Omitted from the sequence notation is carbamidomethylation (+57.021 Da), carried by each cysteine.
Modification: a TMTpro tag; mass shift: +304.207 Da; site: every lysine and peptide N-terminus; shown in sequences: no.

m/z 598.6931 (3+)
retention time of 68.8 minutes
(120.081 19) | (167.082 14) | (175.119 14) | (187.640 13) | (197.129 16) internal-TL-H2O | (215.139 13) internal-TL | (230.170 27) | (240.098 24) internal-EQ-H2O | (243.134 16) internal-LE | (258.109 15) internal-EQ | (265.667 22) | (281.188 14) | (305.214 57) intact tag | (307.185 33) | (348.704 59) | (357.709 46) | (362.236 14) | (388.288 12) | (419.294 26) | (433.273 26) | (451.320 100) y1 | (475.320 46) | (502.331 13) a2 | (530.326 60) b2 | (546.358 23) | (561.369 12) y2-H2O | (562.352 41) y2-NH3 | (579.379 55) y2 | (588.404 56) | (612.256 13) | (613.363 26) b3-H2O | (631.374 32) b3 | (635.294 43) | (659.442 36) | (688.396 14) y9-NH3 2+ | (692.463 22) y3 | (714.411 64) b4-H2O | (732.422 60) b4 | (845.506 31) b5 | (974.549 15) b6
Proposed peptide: PQTTLEQLQK [99%]
Modified residues: only the fixed ones; Formula: C67[13C]14H138N16[15N]4O24; Monoisotopic mass: 1793.0544 Da; Error: +1.7 ppm; Protein match: Acetyl-CoA acyltransferase 2 (Acaa2, A0A0G2K642)

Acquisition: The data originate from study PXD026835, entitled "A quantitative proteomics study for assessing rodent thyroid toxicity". Material from Rattus norvegicus was analysed. The proteins had been digested by trypsin. Acquired on Q Exactive HF with HCD.